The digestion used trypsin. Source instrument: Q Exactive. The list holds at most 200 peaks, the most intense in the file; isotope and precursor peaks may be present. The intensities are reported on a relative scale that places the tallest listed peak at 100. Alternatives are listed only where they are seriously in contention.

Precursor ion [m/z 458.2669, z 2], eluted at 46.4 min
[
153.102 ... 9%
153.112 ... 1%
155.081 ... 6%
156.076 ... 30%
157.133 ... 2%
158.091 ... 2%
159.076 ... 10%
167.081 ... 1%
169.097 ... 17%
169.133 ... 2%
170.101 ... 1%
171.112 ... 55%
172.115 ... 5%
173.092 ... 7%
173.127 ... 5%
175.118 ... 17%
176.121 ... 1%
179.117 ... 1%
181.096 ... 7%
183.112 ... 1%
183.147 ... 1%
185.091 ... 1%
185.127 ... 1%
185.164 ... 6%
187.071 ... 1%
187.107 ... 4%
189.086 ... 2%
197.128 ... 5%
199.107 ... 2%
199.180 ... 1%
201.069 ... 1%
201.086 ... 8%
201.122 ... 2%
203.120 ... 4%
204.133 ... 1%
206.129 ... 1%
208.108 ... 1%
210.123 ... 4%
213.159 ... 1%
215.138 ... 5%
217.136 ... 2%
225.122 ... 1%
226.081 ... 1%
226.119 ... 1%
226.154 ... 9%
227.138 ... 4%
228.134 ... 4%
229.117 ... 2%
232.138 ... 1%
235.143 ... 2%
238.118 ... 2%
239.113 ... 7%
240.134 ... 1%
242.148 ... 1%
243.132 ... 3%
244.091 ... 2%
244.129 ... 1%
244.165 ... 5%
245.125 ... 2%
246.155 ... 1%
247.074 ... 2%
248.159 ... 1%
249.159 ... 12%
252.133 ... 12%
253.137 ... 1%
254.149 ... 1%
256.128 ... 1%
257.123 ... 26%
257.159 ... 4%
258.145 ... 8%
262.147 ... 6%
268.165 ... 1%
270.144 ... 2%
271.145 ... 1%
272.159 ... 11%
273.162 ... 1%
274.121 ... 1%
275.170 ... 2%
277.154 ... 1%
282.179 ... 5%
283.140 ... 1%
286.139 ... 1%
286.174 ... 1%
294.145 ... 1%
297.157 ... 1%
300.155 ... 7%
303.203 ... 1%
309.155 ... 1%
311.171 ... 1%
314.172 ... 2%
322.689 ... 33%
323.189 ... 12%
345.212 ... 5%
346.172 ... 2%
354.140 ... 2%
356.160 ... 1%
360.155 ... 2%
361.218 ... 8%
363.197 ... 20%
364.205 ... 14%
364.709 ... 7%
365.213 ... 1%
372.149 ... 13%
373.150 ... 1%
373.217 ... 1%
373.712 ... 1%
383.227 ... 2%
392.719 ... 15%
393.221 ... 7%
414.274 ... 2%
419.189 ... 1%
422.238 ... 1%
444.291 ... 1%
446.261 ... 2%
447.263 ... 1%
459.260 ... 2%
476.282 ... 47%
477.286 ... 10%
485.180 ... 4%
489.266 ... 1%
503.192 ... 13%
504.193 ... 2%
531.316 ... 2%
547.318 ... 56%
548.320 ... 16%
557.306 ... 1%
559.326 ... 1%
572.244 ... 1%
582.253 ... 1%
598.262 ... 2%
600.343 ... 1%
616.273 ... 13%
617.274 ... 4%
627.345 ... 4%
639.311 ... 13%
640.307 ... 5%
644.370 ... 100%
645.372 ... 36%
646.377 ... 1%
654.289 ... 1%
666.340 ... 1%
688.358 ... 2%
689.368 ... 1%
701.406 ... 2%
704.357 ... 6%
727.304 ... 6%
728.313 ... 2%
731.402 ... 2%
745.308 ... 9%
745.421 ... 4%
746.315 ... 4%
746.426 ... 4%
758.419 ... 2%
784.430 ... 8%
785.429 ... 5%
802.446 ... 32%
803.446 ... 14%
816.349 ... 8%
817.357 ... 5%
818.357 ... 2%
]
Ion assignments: 175.118: y1; 262.147: y2; 363.197: y3; 476.282: y4; 547.318: y5; 644.370: y6; 322.689: y6^2; 745.421: y7; 373.217: y7^2; 802.446: y8; 171.112: b2; 272.159: b3; 158.091: y1-NH3; 245.125: y2-NH3; 346.172: y3-NH3; 627.345: y6-NH3; 314.172: y6-NH3^2; 364.205: y7-H2O^2; 784.430: y8-H2O; 392.719: y8-H2O^2; 153.102: b2-H2O; 254.149: b3-H2O; 422.238: b5-H2O; 244.165: a3; 157.133: int. AL-CO; 159.076: int. GT; 169.097: int. PA; 181.096: int. TP-H2O; 185.127: int. AL; 189.086: int. TS; 197.128: int. LT-H2O; 199.107: int. TP; 215.138: int. LT; 238.118: int. GTP-H2O; 252.133: int. TPA-H2O; 256.128: int. GTP; 268.165: int. ALT-H2O; 270.144: int. TPA; 282.179: int. PAL; 286.174: int. ALT; 383.227: int. TPAL; 170.101: int. PA isotope; 172.115: b2 isotope; 176.121: y1 isotope; 253.137: int. TPA-H2O isotope; 273.162: b3 isotope; 323.189: y6^2 isotope; 364.709: y7-H2O^2 isotope; 365.213: y7-H2O^2 2nd isotope; 393.221: y8-H2O^2 isotope; 477.286: y4 isotope; 548.320: y5 isotope; 645.372: y6 isotope; 646.377: y6 2nd isotope; 746.426: y7 isotope; 785.429: y8-H2O isotope; 803.446: y8 isotope
Leading candidate: IGTPALTSR
Chance of being right: 99%
Modifications: none
Calculated monoisotopic mass: 914.5185 Da
Precursor mass error: +0.8 ppm
Explained intensity: 64%
Backbone bonds with an ion: 8 of 8
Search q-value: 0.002